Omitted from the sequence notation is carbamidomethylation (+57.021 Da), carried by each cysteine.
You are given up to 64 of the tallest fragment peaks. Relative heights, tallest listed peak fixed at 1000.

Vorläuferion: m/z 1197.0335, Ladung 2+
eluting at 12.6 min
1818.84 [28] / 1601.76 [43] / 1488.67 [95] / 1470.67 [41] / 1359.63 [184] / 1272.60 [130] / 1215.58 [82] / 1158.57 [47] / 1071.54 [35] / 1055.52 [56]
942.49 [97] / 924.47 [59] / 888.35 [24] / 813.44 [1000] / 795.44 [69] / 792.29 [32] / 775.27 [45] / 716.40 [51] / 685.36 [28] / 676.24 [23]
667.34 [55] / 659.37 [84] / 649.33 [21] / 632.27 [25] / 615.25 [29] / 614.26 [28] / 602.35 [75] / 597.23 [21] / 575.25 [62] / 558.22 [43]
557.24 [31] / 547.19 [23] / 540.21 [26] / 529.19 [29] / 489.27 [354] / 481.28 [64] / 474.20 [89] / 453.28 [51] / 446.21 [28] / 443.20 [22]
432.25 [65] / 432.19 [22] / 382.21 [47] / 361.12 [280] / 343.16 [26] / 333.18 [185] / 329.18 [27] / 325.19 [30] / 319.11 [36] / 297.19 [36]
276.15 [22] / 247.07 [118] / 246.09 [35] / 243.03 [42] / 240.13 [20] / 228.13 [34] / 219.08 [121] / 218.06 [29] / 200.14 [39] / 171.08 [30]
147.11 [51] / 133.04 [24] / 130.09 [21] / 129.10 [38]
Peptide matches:
#1 DMNLTGCLESGGSEEPGGIGVGEK [almost certain]
Mods: only the fixed ones
Elemental formula: C96H157N27O40S2
Intensity explained: 89%
Precursor neutral mass: 2392.052 Da
Order not fixed by the main ion series: D1-M2
Peak assignments:
129.10,y1-H2O
130.09,y1-NH3
133.04,imm(C(cam))
147.11,y1
200.14,internal NL-CO
218.06,internal GC
219.08,a2
228.13,internal NL
246.09,internal MN
247.07,b2
276.15,y2
319.11,internal TGC
325.19,internal PGGI
329.18,internal NLT
333.18,y3
343.16,internal GVGE
361.12,b3
382.21,internal PGGIG
432.19,internal LTGC
432.25,y4
446.21,a4
474.20,b4
481.28,internal PGGIGV
489.27,y5
557.24,b5-H2O
558.22,b5-NH3
575.25,b5
602.35,y6
614.26,b6-H2O
615.25,b6-NH3
632.27,b6
659.37,y7
716.40,y8
775.27,b7-NH3
792.29,b7
795.44,y9-H2O
813.44,y9
888.35,b8-NH3
924.47,y10-H2O
942.49,y10
1071.54,y11
1158.57,y12
1215.58,y13
1272.60,y14
1359.63,y15
1470.67,y16-H2O
1488.67,y16
1601.76,y17

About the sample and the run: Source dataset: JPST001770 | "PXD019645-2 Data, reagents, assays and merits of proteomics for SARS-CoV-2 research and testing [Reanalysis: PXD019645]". The protease used was trypsin. Instrument used: Orbitrap Fusion Lumos.